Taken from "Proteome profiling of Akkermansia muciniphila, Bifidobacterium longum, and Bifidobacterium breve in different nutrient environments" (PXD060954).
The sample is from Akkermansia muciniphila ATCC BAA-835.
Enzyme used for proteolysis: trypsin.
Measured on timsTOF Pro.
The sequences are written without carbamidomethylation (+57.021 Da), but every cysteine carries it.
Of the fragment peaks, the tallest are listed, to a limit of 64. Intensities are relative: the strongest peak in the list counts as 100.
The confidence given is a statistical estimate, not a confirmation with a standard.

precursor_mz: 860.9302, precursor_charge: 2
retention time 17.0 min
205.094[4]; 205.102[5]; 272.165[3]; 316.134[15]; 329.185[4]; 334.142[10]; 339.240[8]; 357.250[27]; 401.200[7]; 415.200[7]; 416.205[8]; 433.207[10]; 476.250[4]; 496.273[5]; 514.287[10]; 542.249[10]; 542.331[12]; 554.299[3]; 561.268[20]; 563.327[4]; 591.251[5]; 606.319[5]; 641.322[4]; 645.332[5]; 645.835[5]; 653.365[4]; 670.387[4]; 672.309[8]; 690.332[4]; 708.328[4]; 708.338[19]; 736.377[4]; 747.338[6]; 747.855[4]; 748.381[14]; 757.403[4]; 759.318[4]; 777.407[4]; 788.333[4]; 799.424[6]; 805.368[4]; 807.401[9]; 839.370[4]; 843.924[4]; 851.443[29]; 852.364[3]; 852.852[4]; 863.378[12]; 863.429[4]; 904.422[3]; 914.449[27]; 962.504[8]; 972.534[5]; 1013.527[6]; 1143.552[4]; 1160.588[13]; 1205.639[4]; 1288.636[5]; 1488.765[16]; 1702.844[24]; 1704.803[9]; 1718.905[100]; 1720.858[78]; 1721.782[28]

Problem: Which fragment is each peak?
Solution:
  205.102 a2
  316.134 b3-18
  334.142 b3
  339.240 y3-18
  357.250 y3
  415.200 b4-18
  433.207 b4
  476.250 internal-TVQF
  542.331 y5
  561.268 b5
  653.365 y6-17
  670.387 y6
  690.332 b6-18
  708.338 b6
  736.377 y13-17^2
  799.424 y7
  807.401 b7
  904.422 b8-18
  914.449 y8
  1013.527 y9
  1143.552 y10-17
  1160.588 y10
  1288.636 y11
  1488.765 y13
  1720.858 p

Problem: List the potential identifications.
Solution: TMTVQFVDEQGQPIK
Confidence: 0.99